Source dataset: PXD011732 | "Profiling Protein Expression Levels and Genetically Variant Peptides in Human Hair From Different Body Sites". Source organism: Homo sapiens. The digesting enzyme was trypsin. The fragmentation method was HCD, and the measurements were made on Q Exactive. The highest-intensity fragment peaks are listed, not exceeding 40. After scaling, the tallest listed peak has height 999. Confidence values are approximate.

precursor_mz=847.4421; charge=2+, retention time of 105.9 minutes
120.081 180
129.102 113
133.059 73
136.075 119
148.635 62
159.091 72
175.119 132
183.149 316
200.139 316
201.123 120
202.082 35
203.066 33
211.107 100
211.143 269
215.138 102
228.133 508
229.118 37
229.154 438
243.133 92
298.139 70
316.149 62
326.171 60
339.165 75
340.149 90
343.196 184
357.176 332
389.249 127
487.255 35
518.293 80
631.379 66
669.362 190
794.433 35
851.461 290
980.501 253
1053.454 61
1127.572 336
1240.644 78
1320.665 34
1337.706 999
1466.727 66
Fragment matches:
* 120.081 = imm F
* 136.075 = imm Y
* 175.119 = y1
* 183.149 = internal PL-CO
* 200.139 = a2
* 211.107 = b2-NH3
* 211.143 = internal PL
* 215.138 = internal TL
* 228.133 = b2
* 243.133 = internal LE
* 339.165 = b3-H2O
* 340.149 = b3-NH3
* 357.176 = b3
* 389.249 = y3
* 487.255 = internal EPLF
* 518.293 = y4
* 631.379 = y5
* 669.362 = y11++
* 794.433 = y6
* 851.461 = y7
* 980.501 = y8
* 1127.572 = y9
* 1240.644 = y10
* 1320.665 = y11-NH3
* 1337.706 = y11
* 1466.727 = y12
Peptide call: NLEPLFEGYIETLR - near certain
Formula: C78H120N18O24 | Monoisotopic mass: 1692.8723 Da | Share of listed intensity explained: 79% | Bond coverage: 11 of 13 | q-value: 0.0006 | Peptide ends: one end was not made by the enzyme | Order not fixed by the main ion series: N1-L2, T12-L13